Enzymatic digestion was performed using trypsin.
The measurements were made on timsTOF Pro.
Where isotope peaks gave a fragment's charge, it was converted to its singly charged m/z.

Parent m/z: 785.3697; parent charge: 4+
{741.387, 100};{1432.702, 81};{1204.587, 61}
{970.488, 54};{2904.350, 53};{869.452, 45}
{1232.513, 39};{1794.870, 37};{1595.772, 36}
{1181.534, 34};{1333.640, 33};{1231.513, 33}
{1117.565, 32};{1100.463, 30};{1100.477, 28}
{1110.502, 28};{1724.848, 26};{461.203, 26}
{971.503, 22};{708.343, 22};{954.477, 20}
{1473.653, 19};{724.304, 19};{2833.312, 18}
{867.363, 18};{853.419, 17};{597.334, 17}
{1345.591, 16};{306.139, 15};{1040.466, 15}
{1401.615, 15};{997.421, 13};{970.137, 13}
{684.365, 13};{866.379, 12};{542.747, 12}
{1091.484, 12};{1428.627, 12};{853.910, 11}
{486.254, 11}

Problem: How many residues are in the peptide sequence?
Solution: Residues: 28.

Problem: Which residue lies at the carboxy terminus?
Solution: Lysine, symbol K.

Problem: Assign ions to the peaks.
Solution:
  306.139 b3
  597.334 y5
  684.365 y6
  708.343 y13-NH3^2
  741.387 y7
  853.419 y15-H2O^2
  853.910 y15-NH3^2
  869.452 y8
  954.477 y17^2
  970.488 y9
  1100.477 b10
  1117.565 y10
  1204.587 y11
  1231.513 b11
  1232.513 b11 isotope
  1333.640 y12
  1432.702 y13
  1595.772 y14
  1794.870 y16
  2833.312 y25
  2904.350 y26

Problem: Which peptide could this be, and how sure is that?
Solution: AYAANSHQEQMLAQYVESFTQGSIEAHK, very high, 99%

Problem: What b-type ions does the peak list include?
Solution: b3, b10 and b11.

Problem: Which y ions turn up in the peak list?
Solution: y5, y6, y7, y8, y9, y10, y11, y12, y13, y14, y16, y17, y25 and y26.

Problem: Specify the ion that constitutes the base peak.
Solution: The peak at m/z 741.387 comes from y7, that is, the last 7 residues (GSIEAHK), charge 1+.